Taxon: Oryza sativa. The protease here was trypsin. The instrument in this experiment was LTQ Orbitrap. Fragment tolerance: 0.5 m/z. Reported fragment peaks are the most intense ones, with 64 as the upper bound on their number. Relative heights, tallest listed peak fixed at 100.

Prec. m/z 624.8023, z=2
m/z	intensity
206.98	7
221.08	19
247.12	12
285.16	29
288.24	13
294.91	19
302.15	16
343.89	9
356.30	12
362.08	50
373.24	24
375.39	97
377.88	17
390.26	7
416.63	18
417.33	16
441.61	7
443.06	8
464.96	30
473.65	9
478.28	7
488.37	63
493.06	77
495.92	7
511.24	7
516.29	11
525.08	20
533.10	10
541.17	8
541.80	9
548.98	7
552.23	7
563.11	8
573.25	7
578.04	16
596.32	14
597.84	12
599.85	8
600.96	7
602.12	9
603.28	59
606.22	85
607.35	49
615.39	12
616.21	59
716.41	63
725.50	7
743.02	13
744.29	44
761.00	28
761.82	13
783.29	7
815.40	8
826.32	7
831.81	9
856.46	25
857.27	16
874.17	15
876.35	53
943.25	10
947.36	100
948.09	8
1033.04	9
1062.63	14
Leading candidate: WDAC(cam)LDISIR (tentative); or WDAC(cam)LDLSIR (tentative)
These differ only by I and L, which have the same mass.
Labelled peaks for the leading candidate:
- 288.24: y(2)
- 302.15: b(2)
- 373.24: b(3)
- 375.39: y(3)
- 488.37: y(4)
- 533.10: b(4)
- 603.28: y(5)
- 616.21: p-H2O 2+
- 716.41: y(6)
- 856.46: b(7)-H2O
- 857.27: b(7)-H2O isotope
- 874.17: b(7)
- 876.35: y(7)
- 943.25: b(8)-H2O
- 947.36: y(8)
- 1062.63: y(9)